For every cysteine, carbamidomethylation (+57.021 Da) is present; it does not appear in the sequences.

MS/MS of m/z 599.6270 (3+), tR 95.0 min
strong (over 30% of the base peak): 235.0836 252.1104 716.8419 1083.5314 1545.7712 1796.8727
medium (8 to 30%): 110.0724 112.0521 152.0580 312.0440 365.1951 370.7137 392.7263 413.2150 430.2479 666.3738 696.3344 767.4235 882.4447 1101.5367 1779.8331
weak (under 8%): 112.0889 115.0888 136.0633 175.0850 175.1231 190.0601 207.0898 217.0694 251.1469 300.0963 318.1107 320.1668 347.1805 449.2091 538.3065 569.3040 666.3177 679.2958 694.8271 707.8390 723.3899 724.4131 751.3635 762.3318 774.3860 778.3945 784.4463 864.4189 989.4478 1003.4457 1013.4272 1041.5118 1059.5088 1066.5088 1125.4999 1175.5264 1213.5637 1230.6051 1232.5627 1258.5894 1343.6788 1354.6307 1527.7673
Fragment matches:
430.2479: y4
784.4463: y7
392.7263: y7^2+
1101.5367: y9
1230.6051: y10
666.3177: y11^2+
716.8419: y12^2+
1545.7712: y13
252.1104: b2
365.1951: b3
696.3344: b6
1013.4272: b8
413.2150: y4-17
666.3738: y6-17
767.4235: y7-17
882.4447: y8-17
1083.5314: y9-18
1213.5637: y10-17
707.8390: y12-18^2+
1527.7673: y13-18
235.0836: b2-17
347.1805: b3-18
449.2091: b4-17
679.2958: b6-17
1796.8727: precursor
318.1107: W(ox)D internal
110.0724: imm(H)
112.0889: imm(R-17)
Possible identities:
- NHITTEW(ox)DTPRPSAR 75%

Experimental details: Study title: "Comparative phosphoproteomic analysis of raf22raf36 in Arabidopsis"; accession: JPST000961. Source organism: Arabidopsis thaliana. Digestion protease: trypsin. The peptides were measured on TripleTOF 5600.